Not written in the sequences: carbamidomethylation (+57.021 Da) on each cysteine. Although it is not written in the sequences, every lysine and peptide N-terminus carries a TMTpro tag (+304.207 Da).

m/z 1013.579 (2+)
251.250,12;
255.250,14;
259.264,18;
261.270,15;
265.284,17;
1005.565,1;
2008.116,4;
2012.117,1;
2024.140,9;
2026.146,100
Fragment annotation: precursor+ at 2026.15
Sequence: LNETNLNVELMK
How sure: 60%
Not ruled out: none of these [40%]
Measured neutral mass: 2025.143 Da

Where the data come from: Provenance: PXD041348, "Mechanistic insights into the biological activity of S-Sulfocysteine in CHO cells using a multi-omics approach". In terms of species, the sample is from Cricetulus griseus. Recorded for this sample: run type: fraction series; strain: CHO-K1 GS; material: cells; extract: tryptic peptides, high pH reversed-phase fraction; fraction: fraction 3. Proteolysis: trypsin. The spectra were recorded on timsTOF Pro.